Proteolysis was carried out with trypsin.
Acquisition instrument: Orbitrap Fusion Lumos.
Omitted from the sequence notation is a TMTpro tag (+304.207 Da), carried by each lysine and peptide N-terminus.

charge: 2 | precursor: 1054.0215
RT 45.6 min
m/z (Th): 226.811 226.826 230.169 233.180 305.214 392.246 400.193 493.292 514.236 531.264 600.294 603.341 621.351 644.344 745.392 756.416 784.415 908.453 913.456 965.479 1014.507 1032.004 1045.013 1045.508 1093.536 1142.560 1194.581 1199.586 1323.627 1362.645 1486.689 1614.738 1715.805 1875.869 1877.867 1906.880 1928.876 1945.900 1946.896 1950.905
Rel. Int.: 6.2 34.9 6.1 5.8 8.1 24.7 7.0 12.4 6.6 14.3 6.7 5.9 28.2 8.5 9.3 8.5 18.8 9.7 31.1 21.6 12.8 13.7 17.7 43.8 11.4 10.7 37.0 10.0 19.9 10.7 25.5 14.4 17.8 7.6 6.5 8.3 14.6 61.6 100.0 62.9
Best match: STQYETQGYTINNAGR, probability 0.99
Elemental formula: C83[13C]7H140N24[15N]2O32; Calculated monoisotopic mass: 2106.0303 Da; Precursor mass error: -0.9 ppm; Cleavages seen: 11 of 15; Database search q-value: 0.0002; Order not fixed by the main ion series: N12-R16
Ions assigned:
305.214: intact tag
392.246: b1
400.193: y4-NH3
493.292: b2
514.236: y5-NH3
531.264: y5
603.341: b3-H2O
621.351: b3
644.344: y6
745.392: y7
756.416: a4
784.415: b4
908.453: y8
913.456: b5
965.479: y9
1014.507: b6
1045.013: p-H2O++
1045.508: p-NH3++
1093.536: y10
1142.560: b7
1194.581: y11
1199.586: b8
1323.627: y12
1362.645: b9
1486.689: y13
1614.738: y14
1715.805: y15